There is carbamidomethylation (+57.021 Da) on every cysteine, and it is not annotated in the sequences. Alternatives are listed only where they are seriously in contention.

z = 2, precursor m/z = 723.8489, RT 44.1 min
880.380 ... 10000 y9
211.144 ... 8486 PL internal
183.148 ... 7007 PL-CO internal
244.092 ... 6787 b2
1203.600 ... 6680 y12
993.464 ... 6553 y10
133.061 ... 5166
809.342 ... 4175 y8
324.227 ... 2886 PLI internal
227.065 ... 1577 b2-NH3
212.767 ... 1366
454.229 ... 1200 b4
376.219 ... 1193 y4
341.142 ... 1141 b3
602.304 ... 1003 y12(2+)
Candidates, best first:
1. DQPLIACSADGTAK, 0.90
Molecular formula: C59H99N17O23S; Cleavages seen: 6 of 13; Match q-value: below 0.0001; Protein: Protein translocase subunit SecD (secD, A0ACD4BAY9); Position in protein: 203-216; Observed mass: 1445.683 Da; Residues the ladder does not order: D1-Q2, C7-D10, G11-K14

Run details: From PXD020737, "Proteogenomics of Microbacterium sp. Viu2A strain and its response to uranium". The biological material was derived from Microbacterium sp. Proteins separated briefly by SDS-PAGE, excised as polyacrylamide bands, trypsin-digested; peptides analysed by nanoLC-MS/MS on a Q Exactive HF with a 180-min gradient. Sample conditions: strain: Viu2A. The proteins underwent trypsin digestion. The spectra were recorded on Q Exactive HF.